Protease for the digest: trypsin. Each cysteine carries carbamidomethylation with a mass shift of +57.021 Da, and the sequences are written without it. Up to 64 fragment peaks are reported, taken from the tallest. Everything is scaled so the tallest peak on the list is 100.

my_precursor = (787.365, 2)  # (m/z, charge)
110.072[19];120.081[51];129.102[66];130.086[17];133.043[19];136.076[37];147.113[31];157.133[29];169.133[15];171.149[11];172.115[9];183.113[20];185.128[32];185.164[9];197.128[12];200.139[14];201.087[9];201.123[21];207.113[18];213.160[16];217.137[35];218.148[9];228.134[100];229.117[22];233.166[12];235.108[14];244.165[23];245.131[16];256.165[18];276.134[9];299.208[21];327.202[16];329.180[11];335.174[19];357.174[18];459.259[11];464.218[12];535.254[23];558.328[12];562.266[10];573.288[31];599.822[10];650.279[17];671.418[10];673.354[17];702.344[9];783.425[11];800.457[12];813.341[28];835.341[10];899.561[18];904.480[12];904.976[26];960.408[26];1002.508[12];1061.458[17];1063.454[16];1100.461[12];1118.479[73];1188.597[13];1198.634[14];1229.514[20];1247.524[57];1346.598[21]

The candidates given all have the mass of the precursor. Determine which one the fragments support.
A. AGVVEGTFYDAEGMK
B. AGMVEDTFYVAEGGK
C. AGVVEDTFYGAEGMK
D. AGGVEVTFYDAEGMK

Option A. Compare the matched b and y ions: 13 for A, 1 for B, 9 for C and 8 for D.

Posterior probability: 99%
Ions assigned: 120.081 = Imm-F, 129.102 = y_1-H2O, 130.086 = y_1-NH3, 136.076 = Imm-Y, 147.113 = y_1, 200.139 = a_3, 201.087 = internal AE, 201.123 = internal VE-CO, 228.134 = b_3, 229.117 = internal VE, 299.208 = a_4, 327.202 = b_4, 335.174 = y_3, 464.218 = y_4, 535.254 = y_5, 650.279 = y_6, 813.341 = y_7, 960.408 = y_8, 1061.458 = y_9, 1100.461 = y_10-H2O, 1118.479 = y_10, 1229.514 = y_11-H2O, 1247.524 = y_11, 1346.598 = y_12
Likely also present: ALAECDLEIVSQPK, 2+, precursor 786.90. Ions: 185.128 = b_2, 244.165 = y_2, 256.165 = b_3, 459.259 = y_4, 558.328 = y_5, 1188.597 = y_10